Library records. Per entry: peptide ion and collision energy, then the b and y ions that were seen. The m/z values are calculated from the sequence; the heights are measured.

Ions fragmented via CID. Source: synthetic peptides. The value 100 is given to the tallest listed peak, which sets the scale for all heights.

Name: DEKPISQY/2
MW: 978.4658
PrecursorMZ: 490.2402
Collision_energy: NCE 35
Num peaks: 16
182.081 53 y1
245.077 29 b2
292.158 7 b5(2+)
310.140 12 y2
335.674 3 b6(2+)
368.205 3 y6(2+)
373.172 13 b3
397.172 28 y3
399.703 20 b7(2+)
432.727 2 y7(2+)
470.225 1 b4
583.309 44 b5
607.309 51 y5
670.341 26 b6
735.404 51 y6
798.399 100 b7

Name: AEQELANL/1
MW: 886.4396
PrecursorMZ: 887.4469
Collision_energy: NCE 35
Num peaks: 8
329.146 4 b3
430.266 5 y4
458.188 8 b4
559.309 4 y5
571.272 45 b5
642.309 100 b6
687.367 10 y6
756.352 54 b7

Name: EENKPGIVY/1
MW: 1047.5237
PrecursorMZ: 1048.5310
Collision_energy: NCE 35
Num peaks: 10
373.135 3 b3
501.230 7 b4
548.308 100 y5
598.283 2 b5
655.305 2 b6
676.403 19 y6
768.389 35 b7
790.446 51 y7
867.457 95 b8
919.488 8 y8

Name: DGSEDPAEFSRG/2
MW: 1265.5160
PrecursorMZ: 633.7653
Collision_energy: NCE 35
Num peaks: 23
232.140 4 y2
260.088 6 b3
319.172 17 y3
333.664 6 y6(2+)
382.190 7 y7(2+)
389.130 12 b4
439.704 6 y8(2+)
466.241 44 y4
504.157 36 b5
547.741 18 y10(2+)
576.252 31 y11(2+)
595.283 54 y5
596.249 39 b11(2+)
601.210 42 b6
666.321 7 y6
672.247 11 b7
763.373 100 y7
801.290 32 b8
878.400 35 y8
948.358 15 b9
1007.443 10 y9
1035.390 4 b10
1094.475 1 y10

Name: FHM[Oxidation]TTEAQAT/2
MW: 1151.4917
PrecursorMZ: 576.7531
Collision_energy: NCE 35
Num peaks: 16
191.103 6 y2
285.135 2 b2
319.161 3 y3
390.198 3 y4
417.676 2 b7(2+)
432.170 1 b3
481.705 18 b8(2+)
503.219 8 y9(2+)
517.224 100 b9(2+)
519.241 5 y5
533.218 2 b4
634.265 4 b5
763.308 8 b6
834.345 8 b7
962.404 25 b8
1033.441 3 b9